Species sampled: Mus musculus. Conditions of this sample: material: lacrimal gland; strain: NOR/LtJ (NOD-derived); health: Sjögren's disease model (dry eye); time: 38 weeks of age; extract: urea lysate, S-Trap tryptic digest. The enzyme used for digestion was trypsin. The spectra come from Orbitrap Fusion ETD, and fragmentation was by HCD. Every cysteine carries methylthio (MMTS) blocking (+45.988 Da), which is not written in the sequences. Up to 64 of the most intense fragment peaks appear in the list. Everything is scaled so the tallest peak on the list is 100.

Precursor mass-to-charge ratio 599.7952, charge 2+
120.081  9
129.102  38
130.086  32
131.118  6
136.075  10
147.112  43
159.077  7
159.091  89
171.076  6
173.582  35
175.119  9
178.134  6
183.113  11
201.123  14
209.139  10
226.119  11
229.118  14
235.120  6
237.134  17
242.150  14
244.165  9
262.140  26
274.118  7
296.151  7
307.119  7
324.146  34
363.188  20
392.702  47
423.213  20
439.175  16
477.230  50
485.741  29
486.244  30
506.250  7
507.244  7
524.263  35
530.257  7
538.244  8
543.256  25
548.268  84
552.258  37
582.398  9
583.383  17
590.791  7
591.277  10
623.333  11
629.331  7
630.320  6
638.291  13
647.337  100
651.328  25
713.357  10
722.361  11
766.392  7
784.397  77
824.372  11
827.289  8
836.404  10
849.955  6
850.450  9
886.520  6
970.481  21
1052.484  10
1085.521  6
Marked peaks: y1 +K = 147.112; y2 +D = 262.140; y3 +T = 363.188; y4 +N = 477.230; y5 +A = 548.268; y6 +V = 647.337; y7 +H = 784.397; y7 2+ = 392.702; y8 +W = 970.481; y8 2+ = 485.741; y9 2+ +D = 543.256; b2 +LD = 229.118; b4 +WH = 552.258; b5 +V = 651.328; b6 +A = 722.361; b7 +N = 836.404; b9 +TD = 1052.484; y1-H2O = 129.102; y1-NH3 = 130.086; y5-H2O = 530.257; y6-H2O = 629.331; y7-H2O = 766.392; a2 = 201.123; a4 = 524.263; a5 = 623.333; parent-H2O 2+ = 590.791; parent-NH3 2+ = 591.277; internal-HV-CO = 209.139; internal-HV = 237.134; internal-WH-CO = 296.151; internal-WH = 324.146; internal-WHV = 423.213; internal-DWH = 439.175; internal-DWHV = 538.244; W immonium = 159.091; y8 2+ isotope = 486.244
Best match: LDWHVANTDK, probability 0.99
Mods: none
Elemental formula: C53H79N15O17
Mass error: -1.7 ppm
Intensity explained: 79%
Cleavages seen: 9 of 9
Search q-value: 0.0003
Protein match: Transaldolase (Taldo1, Q93092)
Position in protein: 194-203
Species: Mus musculus
Specificity: one end was not made by the enzyme